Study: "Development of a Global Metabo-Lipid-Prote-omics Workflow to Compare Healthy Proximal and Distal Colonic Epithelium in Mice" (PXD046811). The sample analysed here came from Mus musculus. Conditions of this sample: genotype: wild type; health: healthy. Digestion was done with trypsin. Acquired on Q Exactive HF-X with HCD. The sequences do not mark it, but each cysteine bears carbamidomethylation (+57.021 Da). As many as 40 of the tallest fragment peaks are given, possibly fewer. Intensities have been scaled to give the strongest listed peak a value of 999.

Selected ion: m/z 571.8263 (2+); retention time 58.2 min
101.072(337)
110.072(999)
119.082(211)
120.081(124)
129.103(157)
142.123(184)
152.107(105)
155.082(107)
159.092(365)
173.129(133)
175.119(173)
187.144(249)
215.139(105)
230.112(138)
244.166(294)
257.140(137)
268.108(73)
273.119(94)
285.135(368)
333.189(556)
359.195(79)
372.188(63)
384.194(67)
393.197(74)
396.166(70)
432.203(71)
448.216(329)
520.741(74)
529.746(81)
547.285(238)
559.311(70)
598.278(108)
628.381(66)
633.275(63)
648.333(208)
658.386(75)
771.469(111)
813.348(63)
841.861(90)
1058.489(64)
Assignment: GSQVLVTVDPK (confidence 90%)
Mods: none; Theoretical neutral mass: 1141.6343 Da; Mass error: +3.3 ppm; Intensity explained: 18%; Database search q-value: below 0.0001; Precursor neutral mass: 1141.638 Da; Order taken from the database: G1-Q3, T7-V8, P10-K11
Fragment matches: [(244.166, "y2 +PK"), (359.195, "y3 +D"), (559.311, "y5 +TV"), (658.386, "y6 +V"), (771.469, "y7 +L"), (273.119, "b3 +GSQ"), (372.188, "b4 +V"), (129.103, "y1-18"), (101.072, "imm(Q)")]